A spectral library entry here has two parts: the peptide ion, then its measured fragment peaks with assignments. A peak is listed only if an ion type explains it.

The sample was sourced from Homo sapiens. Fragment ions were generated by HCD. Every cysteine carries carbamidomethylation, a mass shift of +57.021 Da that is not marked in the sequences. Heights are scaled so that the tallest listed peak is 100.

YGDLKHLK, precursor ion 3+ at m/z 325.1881
110.072	10	imm. H
129.103	45	y1-H2O
130.087	15	y1-NH3
136.076	100	imm. Y
145.062	2	int(GD-CO)
147.113	11	y1
173.056	3	int(GD)
193.098	2	a2
199.133	2	y3++
221.093	4	b2
223.157	10	int(HL-CO)
242.188	8	y2-H2O
251.151	28	int(HL)
260.198	9	y2
266.162	3	int(KH)
319.722	12	y5++
336.121	6	b3
377.236	1	y6++
379.247	10	y3-H2O
396.743	2	y7-H2O++
397.258	19	y3
405.748	5	y7++
492.333	4	int(LKHL)
507.344	4	y4-H2O
525.354	11	y4
638.440	4	y5
Conf.: confident, 99%

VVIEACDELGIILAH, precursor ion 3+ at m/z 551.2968
102.055	39	imm. E
110.072	46	imm. H
133.043	7	imm. C(cam)
143.118	29	int(LG-CO)
156.077	100	y1
157.134	6	int(LA-CO)
171.113	14	int(LG)
171.149	51	a2
185.128	20	int(LA)
199.145	49	b2
199.180	18	int(II-CO)
209.104	16	y2-H2O
215.139	24	int(IE-CO)
227.114	67	y2
227.175	13	int(II)
243.134	30	int(IE)
245.077	31	int(DE)
276.066	6	int(CD)
284.197	23	int(LGI)
298.210	14	int(ILA)
300.156	7	int(ELG)
312.228	7	b3
314.170	16	int(IEA)
340.197	39	y3
342.201	8	int(VIE)
405.107	6	int(CDE)
413.239	16	int(VIEA)
441.273	7	b4
453.282	63	y4
476.144	16	int(EACD)
512.313	16	b5
566.365	13	y5
623.389	60	y6
736.463	8	y7
787.359	7	b7
916.407	7	b8
Conf.: confident, 99%

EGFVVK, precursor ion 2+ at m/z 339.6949
120.081	78	imm. F
129.102	42	y1-H2O
130.086	40	y1-NH3
147.113	70	y1
169.061	13	b2-H2O
171.149	10	int(VV-CO)
177.102	9	int(GF-CO)
187.071	1	b2
199.143	3	int(VV)
205.098	1	int(GF)
219.149	25	int(FV-CO)
228.170	11	y2-H2O
229.154	2	y2-NH3
246.181	100	y2
246.663	3	y4++
247.143	6	int(FV)
304.165	3	int(GFV)
316.128	10	b3-H2O
345.250	36	y3
415.198	3	b4-H2O
492.316	13	y4
549.338	8	y5
Conf.: confident, 99%

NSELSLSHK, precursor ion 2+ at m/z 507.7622
110.071	10	imm. H
129.102	5	y1-H2O
130.086	6	y1-NH3
147.112	11	y1
174.087	40	a2
184.071	10	b2-H2O
185.055	11	b2-NH3
189.086	9	int(SE-CO)
199.071	4	int(SE-H2O)
202.082	67	b2
217.081	15	int(SE)
225.098	13	int(SH)
266.161	13	y2-H2O
284.171	27	y2
312.154	5	int(SEL-H2O)
313.113	21	b3-H2O
314.095	15	b3-NH3
330.164	4	int(SEL)
331.124	42	b3
342.704	7	y6++
353.191	7	y3-H2O
371.203	33	y3
398.220	12	y7-H2O++
425.212	8	int(SLSH)
426.200	4	b4-H2O
427.180	4	b4-NH3
441.736	5	y8-H2O++
444.207	4	b4
450.741	20	y8++
466.277	4	y4-H2O
484.286	21	y4
498.758	13	precursor-H2O++
499.252	23	precursor-NH3++
553.308	13	y5-H2O
571.318	100	y5
666.391	13	y6-H2O
684.401	100	y6
795.432	20	y7-H2O
813.443	62	y7
882.468	4	y8-H2O
900.476	20	y8
Conf.: confident, 99%

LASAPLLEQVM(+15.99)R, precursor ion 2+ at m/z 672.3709
131.081	6	int(AS-CO)
157.134	32	a2
159.077	10	int(AS)
175.119	21	y1
183.149	39	int(PL-CO)
185.129	54	b2
211.144	33	int(PL)
254.150	50	b3-H2O
256.129	8	int(SAP)
272.160	38	b3
315.203	9	a4
322.154	5	y2
324.229	7	int(PLL)
325.188	37	b4-H2O
343.198	6	b4
469.278	14	y8-CH4SO++
501.277	100	y8++
536.796	10	y9++
549.283	16	y4
614.326	14	y5-CH4SO
678.324	30	y5
727.413	15	y6-CH4SO
791.410	36	y6
840.500	7	y7-CH4SO
904.495	14	y7
937.548	78	y8-CH4SO
1001.546	99	y8
1072.591	6	y9
1159.612	17	y10
Conf.: confident, 99%

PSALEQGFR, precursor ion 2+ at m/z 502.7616
120.081	23	imm. F
157.097	8	a2
167.081	8	b2-H2O
175.119	7	y1
185.092	8	b2
238.118	27	b3-H2O
256.128	9	b3
379.208	20	y3
507.272	34	y4
636.311	56	y5
749.391	61	y6
820.429	62	y7
907.463	100	y8
Conf.: confident, 99%